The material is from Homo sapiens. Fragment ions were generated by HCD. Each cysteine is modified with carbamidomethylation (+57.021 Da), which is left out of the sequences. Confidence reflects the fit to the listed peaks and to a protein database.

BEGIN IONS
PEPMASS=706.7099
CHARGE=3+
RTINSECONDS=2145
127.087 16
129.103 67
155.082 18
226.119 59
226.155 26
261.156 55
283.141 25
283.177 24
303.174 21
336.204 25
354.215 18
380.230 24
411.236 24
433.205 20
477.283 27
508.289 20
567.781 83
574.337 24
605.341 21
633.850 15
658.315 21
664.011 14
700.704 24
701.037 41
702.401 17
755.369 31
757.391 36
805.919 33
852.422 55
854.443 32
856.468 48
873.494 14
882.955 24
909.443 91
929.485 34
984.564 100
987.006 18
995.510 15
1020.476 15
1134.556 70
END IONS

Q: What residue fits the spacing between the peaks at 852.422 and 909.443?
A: The separation is 57.021, consistent with glycine (G) at residue mass 57.021.

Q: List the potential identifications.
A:
1. KPQGPPPPGKPQGPPPQGDNK [99%]

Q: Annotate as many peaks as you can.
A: 984.564 -> b10 | 909.443 -> y9 | 567.781 -> y11 2+ | 1134.556 -> y11 | 129.103 -> y1-H2O | 226.119 -> internal PQ | 852.422 -> y8 | 261.156 -> y2 | 856.468 -> b9 | 701.037 -> precursor-NH3 3+ | 757.391 -> y15 2+ | 929.485 -> b19 2+ | 805.919 -> y16 2+ | 854.443 -> y17 2+ | 755.369 -> y7 | 477.283 -> internal PPPGK | 226.155 -> b2 | 336.204 -> b3-H2O | 283.141 -> internal PQG | 380.230 -> internal PPGK | 411.236 -> b4 | 700.704 -> precursor-H2O 3+ | 882.955 -> y18 2+ | 283.177 -> internal PGK | 574.337 -> internal PPPPGK | 658.315 -> y6 | 605.341 -> b6 | 303.174 -> b6 2+ | 508.289 -> b5 | 433.205 -> y4 | 354.215 -> b3 | 987.006 -> y20-NH3 2+ | 155.082 -> internal GP | 702.401 -> b7 | 127.087 -> internal GP-CO | 995.510 -> y20 2+ | 633.850 -> b13 2+ | 1020.476 -> y10-NH3 | 664.011 -> y20 3+